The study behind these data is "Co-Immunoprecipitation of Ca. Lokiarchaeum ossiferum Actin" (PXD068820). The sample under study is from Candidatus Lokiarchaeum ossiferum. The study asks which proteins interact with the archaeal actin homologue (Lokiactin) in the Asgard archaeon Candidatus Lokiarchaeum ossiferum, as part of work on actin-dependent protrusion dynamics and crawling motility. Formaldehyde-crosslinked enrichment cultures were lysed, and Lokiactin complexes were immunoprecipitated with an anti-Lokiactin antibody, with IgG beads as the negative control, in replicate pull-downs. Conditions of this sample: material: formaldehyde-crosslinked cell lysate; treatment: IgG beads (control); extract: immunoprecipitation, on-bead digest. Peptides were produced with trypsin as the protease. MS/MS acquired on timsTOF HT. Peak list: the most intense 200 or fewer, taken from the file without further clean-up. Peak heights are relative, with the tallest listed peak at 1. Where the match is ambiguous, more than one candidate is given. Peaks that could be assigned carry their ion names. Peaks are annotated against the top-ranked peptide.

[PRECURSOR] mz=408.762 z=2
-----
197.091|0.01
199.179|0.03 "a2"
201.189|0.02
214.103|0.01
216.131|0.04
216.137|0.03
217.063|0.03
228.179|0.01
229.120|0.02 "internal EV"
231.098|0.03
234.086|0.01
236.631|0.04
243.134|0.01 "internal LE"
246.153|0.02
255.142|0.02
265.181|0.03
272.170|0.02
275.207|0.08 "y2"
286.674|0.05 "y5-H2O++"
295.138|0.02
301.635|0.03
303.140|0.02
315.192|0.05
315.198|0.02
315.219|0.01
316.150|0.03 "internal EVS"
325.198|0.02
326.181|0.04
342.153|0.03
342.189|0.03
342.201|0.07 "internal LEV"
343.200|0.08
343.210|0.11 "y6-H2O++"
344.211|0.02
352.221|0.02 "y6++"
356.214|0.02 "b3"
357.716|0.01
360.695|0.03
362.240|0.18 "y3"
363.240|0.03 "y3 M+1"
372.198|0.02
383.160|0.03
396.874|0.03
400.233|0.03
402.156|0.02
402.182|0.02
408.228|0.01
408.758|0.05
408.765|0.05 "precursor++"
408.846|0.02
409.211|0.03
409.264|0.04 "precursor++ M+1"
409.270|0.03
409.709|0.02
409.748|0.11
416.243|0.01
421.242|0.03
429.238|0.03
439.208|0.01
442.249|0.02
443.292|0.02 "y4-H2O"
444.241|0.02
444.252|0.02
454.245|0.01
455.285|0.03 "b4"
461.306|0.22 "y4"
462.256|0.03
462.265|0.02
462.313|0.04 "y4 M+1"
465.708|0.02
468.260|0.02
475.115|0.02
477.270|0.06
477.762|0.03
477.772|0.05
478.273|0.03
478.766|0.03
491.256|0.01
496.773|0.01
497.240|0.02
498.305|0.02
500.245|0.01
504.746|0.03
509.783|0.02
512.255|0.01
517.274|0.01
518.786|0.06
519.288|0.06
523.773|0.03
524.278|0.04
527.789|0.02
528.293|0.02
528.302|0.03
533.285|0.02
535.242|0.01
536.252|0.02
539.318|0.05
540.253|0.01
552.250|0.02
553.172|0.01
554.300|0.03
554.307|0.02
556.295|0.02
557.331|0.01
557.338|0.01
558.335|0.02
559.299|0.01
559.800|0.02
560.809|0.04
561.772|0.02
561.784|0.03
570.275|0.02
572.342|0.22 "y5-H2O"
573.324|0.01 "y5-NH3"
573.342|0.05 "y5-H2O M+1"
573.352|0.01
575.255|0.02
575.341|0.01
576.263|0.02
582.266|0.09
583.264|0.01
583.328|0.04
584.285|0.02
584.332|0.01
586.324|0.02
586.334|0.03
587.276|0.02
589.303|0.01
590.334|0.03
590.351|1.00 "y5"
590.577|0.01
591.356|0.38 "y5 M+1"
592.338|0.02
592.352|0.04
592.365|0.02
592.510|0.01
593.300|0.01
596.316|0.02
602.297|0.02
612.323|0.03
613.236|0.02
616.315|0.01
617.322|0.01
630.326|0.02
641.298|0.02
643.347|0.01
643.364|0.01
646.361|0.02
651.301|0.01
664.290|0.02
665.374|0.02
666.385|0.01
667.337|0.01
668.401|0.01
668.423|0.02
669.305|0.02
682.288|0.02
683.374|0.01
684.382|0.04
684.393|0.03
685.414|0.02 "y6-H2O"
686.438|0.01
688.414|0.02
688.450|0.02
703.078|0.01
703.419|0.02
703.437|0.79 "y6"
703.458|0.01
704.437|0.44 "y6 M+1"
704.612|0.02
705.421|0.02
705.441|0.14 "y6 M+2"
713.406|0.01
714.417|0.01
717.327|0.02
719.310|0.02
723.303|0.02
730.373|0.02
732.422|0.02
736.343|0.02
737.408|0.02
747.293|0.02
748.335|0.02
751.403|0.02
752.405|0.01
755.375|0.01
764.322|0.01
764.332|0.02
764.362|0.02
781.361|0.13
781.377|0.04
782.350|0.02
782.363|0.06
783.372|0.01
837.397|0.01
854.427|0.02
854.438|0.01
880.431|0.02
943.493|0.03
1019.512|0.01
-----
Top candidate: ILEVSKK, 0.95
Mods: none
Molecular formula: C37H69N9O11
Share of listed intensity explained: 50%
Bonds covered: 5 of 6
Source protein: DZANK-type domain-containing protein (NEF87_000704, A0ABY6HPD2)
Stretches of unproven order: none